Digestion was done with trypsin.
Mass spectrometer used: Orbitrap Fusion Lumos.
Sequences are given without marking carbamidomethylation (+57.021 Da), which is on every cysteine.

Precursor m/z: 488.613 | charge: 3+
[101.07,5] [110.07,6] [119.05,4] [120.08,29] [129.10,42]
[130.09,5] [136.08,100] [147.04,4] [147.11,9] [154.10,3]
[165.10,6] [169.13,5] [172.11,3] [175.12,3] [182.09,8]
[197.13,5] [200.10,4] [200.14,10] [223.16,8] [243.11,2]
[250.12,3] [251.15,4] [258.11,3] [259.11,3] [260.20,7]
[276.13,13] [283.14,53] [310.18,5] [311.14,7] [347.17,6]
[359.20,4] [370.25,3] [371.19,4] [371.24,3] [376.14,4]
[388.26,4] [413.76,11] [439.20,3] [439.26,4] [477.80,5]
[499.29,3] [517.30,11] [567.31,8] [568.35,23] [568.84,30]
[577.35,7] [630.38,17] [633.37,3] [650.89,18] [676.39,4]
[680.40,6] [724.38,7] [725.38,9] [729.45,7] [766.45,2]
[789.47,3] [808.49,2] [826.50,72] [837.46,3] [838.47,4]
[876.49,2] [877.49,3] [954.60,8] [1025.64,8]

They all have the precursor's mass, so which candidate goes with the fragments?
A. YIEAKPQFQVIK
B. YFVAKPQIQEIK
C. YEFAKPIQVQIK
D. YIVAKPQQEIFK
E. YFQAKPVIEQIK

E - YFQAKPVIEQIK. Matched b and y ions: 3 for A, 7 for B, 4 for C, 2 for D and 15 for E.

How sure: near certain, 99%
Interpreted peaks: 101.07 [Imm-Q]; 120.08 [Imm-F]; 129.10 [y1-H2O+]; 130.09 [y1-NH3+]; 136.08 [Imm-Y]; 147.11 [y1+]; 169.13 [int PV-CO]; 172.11 [int QA-CO]; 197.13 [int PV]; 200.10 [int QA]; 200.14 [int AK]; 258.11 [int EQ]; 260.20 [y2+]; 276.13 [int FQ]; 283.14 [a2+]; 311.14 [b2+]; 347.17 [int FQA]; 370.25 [y3-H2O+]; 388.26 [y3+]; 413.76 [y7++]; 439.20 [b3+]; 439.26 [int PVIE]; 477.80 [y8++]; 499.29 [y4-H2O+]; 517.30 [y4+]; 567.31 [int PVIEQ]; 568.35 [y10-H2O++]; 568.84 [y10-NH3++]; 577.35 [y10++]; 630.38 [y5+]; 650.89 [y11++]; 680.40 [int PVIEQI]; 729.45 [y6+]; 808.49 [y7-H2O+]; 826.50 [y7+]; 954.60 [y8+]; 1025.64 [y9+]